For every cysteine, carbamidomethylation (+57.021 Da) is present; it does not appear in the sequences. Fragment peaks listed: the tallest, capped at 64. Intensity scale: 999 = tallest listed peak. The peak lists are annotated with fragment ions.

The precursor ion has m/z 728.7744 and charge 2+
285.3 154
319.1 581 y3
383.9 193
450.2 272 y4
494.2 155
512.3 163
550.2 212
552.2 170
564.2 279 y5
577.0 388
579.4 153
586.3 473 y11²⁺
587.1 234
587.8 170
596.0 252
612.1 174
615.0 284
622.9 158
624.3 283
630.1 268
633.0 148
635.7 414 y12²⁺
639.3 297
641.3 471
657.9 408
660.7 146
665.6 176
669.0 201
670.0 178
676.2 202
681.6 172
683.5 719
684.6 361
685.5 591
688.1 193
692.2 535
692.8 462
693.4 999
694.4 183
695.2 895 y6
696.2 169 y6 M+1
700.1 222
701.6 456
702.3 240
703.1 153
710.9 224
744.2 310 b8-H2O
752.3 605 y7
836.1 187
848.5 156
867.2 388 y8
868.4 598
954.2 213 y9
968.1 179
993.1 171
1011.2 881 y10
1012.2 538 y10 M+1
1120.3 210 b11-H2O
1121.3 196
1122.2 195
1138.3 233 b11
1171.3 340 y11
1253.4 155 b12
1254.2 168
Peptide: EGVCGSDGMNMN[+0.9840]GK
Conf.: 98%
Calculated monoisotopic mass: 1455.5429 Da; Precursor mass error: -5.9 ppm; Share of listed intensity explained: 35%; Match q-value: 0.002; Protein match: Succinate dehydrogenase iron-sulfur subunit (sdhB, Q88FA8); Protein positions: 55-68; Protein's organism: Pseudomonas putida; Order not shown by the fragments: E1-G2, G13-K14

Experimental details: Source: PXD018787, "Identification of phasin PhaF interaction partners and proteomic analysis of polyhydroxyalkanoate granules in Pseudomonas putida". The origin of the sample is Pseudomonas putida KT2440. Experimental condition: strain: KT2440; material: PHA granules; medium: M63 nitrogen-limited minimal medium with 15 mM sodium octanoate; time: 24 hours; extract: glycerol gradient granule isolation. Proteins were cut into peptides with trypsin. Fragmentation by CID; spectra measured on LTQ Orbitrap Velos. MS2 resolution: low (0.5 m/z tolerance).